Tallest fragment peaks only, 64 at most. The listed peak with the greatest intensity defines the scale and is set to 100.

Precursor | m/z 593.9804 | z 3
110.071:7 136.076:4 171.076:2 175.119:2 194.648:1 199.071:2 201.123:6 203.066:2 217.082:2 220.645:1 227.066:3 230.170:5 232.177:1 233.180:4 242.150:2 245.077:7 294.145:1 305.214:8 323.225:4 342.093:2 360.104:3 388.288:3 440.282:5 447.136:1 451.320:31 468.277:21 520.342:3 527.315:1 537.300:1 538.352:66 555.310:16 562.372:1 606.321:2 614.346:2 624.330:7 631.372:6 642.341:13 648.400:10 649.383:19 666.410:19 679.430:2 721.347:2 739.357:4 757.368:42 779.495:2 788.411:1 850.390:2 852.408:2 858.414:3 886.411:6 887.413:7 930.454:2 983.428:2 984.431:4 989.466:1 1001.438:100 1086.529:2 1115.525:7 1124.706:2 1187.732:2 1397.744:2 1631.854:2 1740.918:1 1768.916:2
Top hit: (tmtpro)-YSSDEDLQSK(tmtpro)
Probability correct: 0.99
Error: +0.6 ppm | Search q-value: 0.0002 | From protein: Allograft inflammatory factor 1 (Aif1, P55009) | Residues the ladder does not order: none
Fragment ions:
136.08 imm(Y)
203.07 internal SD
217.08 internal DE-CO
227.07 internal DE-H2O
242.15 internal LQ
245.08 internal DE
305.21 intact tag
342.09 internal DED-H2O
360.10 internal DED
440.28 a(1)
447.14 internal SDED
451.32 y(1)
468.28 b(1)
520.34 y(2)-H2O
527.32 a(2)
537.30 b(2)-H2O
538.35 y(2)
555.31 b(2)
614.35 a(3)
624.33 b(3)-H2O
642.34 b(3)
648.40 y(3)-H2O
649.38 y(3)-NH3
666.41 y(3)
739.36 b(4)-H2O
757.37 b(4)
779.50 y(4)
858.41 a(5)
886.41 b(5)
983.43 b(6)-H2O
1001.44 b(6)

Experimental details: Organism: Rattus norvegicus. Recorded for this sample: material: hippocampus; time: aged (70 weeks old at start); tmt mix: ethanol gavage and water gavage rats; fraction: 16. For digestion, trypsin was used. These spectra were measured on Q Exactive HF.